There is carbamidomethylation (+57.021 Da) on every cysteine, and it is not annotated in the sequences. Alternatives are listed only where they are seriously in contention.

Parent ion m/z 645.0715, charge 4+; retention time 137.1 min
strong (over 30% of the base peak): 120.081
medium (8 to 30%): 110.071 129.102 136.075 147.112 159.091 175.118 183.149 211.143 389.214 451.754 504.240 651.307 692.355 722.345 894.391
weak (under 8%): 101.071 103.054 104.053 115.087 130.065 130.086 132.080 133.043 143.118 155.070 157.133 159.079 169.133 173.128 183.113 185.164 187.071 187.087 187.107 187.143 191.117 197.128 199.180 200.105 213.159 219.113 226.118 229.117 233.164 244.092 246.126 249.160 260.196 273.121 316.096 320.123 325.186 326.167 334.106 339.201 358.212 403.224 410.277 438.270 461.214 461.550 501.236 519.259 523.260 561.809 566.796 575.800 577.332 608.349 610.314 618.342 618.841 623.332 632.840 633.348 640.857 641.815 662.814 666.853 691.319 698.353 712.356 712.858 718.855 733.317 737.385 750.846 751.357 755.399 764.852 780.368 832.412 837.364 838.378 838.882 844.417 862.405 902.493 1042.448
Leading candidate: LPQVPRPNM(ox)TICIFGDAFDVDR
Match confidence: high
Molecular formula: C113H177N31O34S2; Precursor error: +2.1 ppm; Explained intensity: 54%; Cleavages seen: 14 of 21; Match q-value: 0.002; Protein match: Ribosomal protein (DASC09_042810, A0AAV5QQF4); Measured neutral mass: 2576.257 Da; Residues the ladder does not order: L1-P2, P5-N8, I11-C12, I13-F14, V20-D21
Assignments:
101.07 → imm Q
104.05 → imm M
120.08 → imm F
133.04 → imm C(cam)
169.13 → int. VP-CO
175.12 → y1
183.15 → a2
187.07 → int. DA
191.12 → int. AF-CO
197.13 → int. VP
211.14 → b2
219.11 → int. AF
226.12 → int. PQ
244.09 → int. GDA
273.12 → y2-NH3
320.12 → int. FGD
325.19 → int. PQV
339.20 → b3
389.21 → y3
410.28 → a4
438.27 → b4
504.24 → y4
566.80 → b10-H2O++
575.80 → b10++
623.33 → b11-H2O++
651.31 → y5
712.36 → b12++
712.86 → b12++ M+1
722.35 → y6
764.85 → y13++
837.36 → y7
838.38 → y14++
838.88 → y14++ M+1
894.39 → y8

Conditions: Sample from Saccharomycopsis capsularis. Sample details: strain: CBS7262; material: cells; time: vegetative growth, 3 days; medium: YPD agar. The proteins underwent trypsin digestion. These are HCD spectra acquired on Q Exactive.